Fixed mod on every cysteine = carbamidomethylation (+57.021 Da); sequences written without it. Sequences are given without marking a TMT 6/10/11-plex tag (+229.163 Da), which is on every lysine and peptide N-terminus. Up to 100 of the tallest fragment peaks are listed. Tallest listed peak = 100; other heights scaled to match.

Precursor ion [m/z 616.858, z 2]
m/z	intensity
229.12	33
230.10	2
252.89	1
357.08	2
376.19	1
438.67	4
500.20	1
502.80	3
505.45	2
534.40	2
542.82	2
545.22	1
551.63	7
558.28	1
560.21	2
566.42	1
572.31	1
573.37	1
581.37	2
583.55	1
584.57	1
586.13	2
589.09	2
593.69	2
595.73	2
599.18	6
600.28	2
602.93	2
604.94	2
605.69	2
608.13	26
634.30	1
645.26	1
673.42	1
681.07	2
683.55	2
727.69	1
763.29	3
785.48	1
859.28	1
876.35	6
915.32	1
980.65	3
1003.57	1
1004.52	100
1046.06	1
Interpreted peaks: 229.12 y2 +PL | 599.18 y5 +ELQ | 763.29 b4 | 876.35 b5 +L | 1004.52 b6 +Q | 600.28 y5 isotope
Ranked matches:
  LYQELQPL (prob. 0.98)
Mods: only the fixed ones
Formula: C55[13C]4H94N11[15N]O16
Calculated mass: 1231.7015 Da
Species: Mus musculus
Order not shown by the fragments: L1-Q3, P7-L8

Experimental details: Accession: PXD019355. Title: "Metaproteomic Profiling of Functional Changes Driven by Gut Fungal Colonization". Sampled organism(s): Mus musculus. Gnotobiotic mice were colonized with a bacterial consortium, a fungal consortium, both, or kept germ-free to study how gut fungi change the host proteome. Jejunal tissue was analysed with TMT 6-plex labelling, with several samples mixed in each run. The sample: material: jejunal tissue. The proteins were cleaved with trypsin. Acquisition details: instrument Orbitrap Fusion Lumos, fragmentation CID. Expect fragment mass errors of up to 0.5 m/z.